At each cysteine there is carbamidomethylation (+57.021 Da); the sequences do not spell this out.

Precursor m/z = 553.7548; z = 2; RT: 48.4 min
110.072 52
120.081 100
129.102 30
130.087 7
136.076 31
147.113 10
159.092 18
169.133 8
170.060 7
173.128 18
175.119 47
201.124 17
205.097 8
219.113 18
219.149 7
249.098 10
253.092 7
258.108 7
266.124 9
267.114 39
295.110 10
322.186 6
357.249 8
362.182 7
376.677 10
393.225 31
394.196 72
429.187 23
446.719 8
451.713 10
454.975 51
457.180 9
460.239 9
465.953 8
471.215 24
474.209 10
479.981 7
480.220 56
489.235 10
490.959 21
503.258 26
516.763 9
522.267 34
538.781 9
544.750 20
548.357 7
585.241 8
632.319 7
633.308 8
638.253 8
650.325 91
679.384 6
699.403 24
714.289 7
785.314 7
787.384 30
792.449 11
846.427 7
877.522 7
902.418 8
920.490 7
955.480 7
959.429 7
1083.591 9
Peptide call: FGDHQEAFR - 99%
Modified residues: none | Chemical formula: C49H67N15O15 | Precursor mass error: +0.8 ppm | Explained intensity: 58% | Cleavages seen: 8 of 8 | Measured neutral mass: 1105.495 Da | Order not fixed by the main ion series: none
Peak assignments:
110.072 52 immonium H
120.081 100 immonium F
129.102 30 ?
130.087 7 ?
136.076 31 ?
147.113 10 ?
159.092 18 ?
169.133 8 ?
170.060 7 ?
173.128 18 ?
175.119 47 y1
201.124 17 ?
205.097 8 b2
219.113 18 internal AF
219.149 7 ?
249.098 10 ?
253.092 7 internal DH
258.108 7 internal QE
266.124 9 internal HQ
267.114 39 ?
295.110 10 ?
322.186 6 y2
357.249 8 ?
362.182 7 ?
376.677 10 ?
393.225 31 y3
394.196 72 y6++
429.187 23 a4
446.719 8 ?
451.713 10 y7++
454.975 51 ?
457.180 9 b4
460.239 9 ?
465.953 8 ?
471.215 24 y8-H2O++
474.209 10 ?
479.981 7 ?
480.220 56 y8++
489.235 10 ?
490.959 21 ?
503.258 26 ?
516.763 9 ?
522.267 34 y4
538.781 9 ?
544.750 20 p-H2O++
548.357 7 ?
585.241 8 b5
632.319 7 y5-H2O
633.308 8 ?
638.253 8 ?
650.325 91 y5
679.384 6 ?
699.403 24 ?
714.289 7 b6
785.314 7 b7
787.384 30 y6
792.449 11 ?
846.427 7 ?
877.522 7 ?
902.418 8 y7
920.490 7 ?
955.480 7 ?
959.429 7 y8
1083.591 9 ?

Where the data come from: The sample was obtained from Homo sapiens. Fragmentation was done with HCD.